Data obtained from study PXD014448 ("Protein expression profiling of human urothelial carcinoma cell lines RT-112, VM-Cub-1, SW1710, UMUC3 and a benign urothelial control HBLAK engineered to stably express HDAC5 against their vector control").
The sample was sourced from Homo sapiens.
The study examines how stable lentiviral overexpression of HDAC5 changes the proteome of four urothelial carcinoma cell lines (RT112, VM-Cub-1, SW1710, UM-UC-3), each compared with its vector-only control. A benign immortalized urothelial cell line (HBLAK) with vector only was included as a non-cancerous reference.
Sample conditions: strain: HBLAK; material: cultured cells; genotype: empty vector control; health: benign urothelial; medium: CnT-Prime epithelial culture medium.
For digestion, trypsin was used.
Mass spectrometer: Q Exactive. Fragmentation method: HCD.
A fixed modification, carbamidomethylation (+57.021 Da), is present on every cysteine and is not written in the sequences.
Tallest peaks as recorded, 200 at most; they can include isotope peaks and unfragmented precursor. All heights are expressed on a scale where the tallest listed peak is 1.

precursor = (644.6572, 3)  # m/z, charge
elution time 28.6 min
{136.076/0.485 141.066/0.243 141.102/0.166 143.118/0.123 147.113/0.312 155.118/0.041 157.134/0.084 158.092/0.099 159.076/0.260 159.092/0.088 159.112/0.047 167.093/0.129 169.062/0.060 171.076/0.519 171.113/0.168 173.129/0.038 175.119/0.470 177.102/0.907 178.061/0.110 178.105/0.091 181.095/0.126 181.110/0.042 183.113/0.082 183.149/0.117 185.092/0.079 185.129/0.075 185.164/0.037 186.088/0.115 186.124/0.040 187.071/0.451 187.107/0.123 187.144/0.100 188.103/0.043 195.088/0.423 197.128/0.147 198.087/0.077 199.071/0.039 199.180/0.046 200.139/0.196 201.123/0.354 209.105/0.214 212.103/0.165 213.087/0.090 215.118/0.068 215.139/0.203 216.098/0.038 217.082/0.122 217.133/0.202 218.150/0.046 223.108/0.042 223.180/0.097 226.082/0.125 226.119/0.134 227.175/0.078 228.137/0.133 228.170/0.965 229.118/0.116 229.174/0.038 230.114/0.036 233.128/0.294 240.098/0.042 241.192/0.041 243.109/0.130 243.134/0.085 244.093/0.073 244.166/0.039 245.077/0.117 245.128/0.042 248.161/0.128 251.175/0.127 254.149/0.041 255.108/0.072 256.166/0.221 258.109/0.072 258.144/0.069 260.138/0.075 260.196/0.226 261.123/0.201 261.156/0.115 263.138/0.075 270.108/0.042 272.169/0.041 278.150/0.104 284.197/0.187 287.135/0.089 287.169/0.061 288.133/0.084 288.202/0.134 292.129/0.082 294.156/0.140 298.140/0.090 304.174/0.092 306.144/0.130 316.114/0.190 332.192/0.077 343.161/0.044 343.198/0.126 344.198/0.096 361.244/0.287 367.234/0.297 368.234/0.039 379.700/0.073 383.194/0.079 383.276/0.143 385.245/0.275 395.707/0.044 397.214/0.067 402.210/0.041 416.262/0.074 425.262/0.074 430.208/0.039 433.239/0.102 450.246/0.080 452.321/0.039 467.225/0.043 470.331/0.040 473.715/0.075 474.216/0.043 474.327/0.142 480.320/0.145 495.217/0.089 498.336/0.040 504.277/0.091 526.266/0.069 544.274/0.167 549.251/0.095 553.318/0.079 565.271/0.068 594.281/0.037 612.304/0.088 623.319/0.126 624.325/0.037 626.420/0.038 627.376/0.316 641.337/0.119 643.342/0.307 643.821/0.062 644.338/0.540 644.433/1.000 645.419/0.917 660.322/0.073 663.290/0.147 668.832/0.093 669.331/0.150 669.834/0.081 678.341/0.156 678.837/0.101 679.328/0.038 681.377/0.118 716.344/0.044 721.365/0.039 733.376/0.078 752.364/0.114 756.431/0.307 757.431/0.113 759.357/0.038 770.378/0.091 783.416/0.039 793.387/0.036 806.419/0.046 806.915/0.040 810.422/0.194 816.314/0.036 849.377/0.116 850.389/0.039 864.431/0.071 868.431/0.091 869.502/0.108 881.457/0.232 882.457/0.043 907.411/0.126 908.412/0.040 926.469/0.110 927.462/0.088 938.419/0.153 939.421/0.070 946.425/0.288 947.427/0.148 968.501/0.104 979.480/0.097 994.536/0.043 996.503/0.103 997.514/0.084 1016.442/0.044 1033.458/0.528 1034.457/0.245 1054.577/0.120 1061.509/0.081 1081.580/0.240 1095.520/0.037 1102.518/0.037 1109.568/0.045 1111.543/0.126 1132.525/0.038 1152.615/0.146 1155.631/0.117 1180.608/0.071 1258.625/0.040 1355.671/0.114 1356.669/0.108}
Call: GHVSELEADLAEQQHLR, probability 0.90
Chemical formula: C81H130N26O29; Calculated monoisotopic mass: 1930.9497 Da; Precursor error: +0.0 ppm; Explained intensity: 11%; Bond coverage: 13 of 16; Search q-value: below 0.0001
Fragment annotation:
- 158.092: y1-17
- 167.093: a2
- 175.119: y1
- 195.088: b2
- 288.202: y2
- 294.156: b3
- 425.262: y3
- 553.318: y4
- 623.319: b6
- 624.325: b6 13C
- 681.377: y5
- 752.364: b7
- 793.387: y6-17
- 810.422: y6
- 864.431: y7-17
- 881.457: y7
- 882.457: y7 13C
- 938.419: b9
- 939.421: b9 13C
- 994.536: y8
- 1109.568: y9
- 1180.608: y10